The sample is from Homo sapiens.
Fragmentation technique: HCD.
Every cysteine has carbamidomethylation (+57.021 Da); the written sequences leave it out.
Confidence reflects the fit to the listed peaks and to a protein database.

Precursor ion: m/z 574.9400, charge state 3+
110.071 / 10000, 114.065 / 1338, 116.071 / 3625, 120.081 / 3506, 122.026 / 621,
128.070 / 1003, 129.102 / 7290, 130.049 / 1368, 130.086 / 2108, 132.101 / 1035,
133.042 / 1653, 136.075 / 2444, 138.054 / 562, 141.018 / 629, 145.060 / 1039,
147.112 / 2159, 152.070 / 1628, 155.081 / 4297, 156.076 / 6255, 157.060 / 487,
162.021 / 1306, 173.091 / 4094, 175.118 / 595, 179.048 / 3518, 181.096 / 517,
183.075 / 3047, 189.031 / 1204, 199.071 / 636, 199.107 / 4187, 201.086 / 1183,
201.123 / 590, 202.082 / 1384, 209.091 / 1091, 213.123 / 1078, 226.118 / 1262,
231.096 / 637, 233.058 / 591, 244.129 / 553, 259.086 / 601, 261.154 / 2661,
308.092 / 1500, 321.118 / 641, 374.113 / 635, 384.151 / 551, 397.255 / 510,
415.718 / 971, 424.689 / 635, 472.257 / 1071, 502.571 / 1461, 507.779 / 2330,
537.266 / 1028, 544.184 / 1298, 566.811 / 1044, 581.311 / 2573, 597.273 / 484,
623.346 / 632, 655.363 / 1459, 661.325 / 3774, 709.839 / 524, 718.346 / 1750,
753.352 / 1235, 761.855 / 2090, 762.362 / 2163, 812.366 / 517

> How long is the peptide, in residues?
The peptide is 14 residues long.

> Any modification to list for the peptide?
Negative.

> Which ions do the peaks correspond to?
- 110.071: imm(H)
- 120.081: imm(F)
- 129.102: y1-H2O
- 130.086: y1-NH3
- 133.042: imm(C(cam))
- 147.112: y1
- 173.091: a2
- 183.075: b2-H2O
- 201.086: b2
- 202.082: int SN
- 244.129: y2-NH3
- 261.154: y2
- 384.151: b4-H2O
- 415.718: y6²⁺
- 472.257: y7²⁺
- 507.779: y8²⁺
- 537.266: y4
- 544.184: b5-H2O
- 581.311: y9²⁺
- 661.325: y10²⁺
- 709.839: y11-NH3²⁺
- 718.346: y11²⁺
- 753.352: y12-NH3²⁺
- 761.855: y12²⁺
- 762.362: y12²⁺ 13C

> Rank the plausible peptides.
1) EASNCFAIRHFENK (prob. 0.99)

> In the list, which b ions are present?
b2.

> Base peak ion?
The annotation at m/z 110.071 is imm(H), which stands for the immonium ion of histidine.

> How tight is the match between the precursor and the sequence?
By calculation the m/z is 574.9387, which means an error of +2.2 ppm.

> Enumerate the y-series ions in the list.
y1, y2, y4, y6, y7, y8, y9, y10, y11 and y12.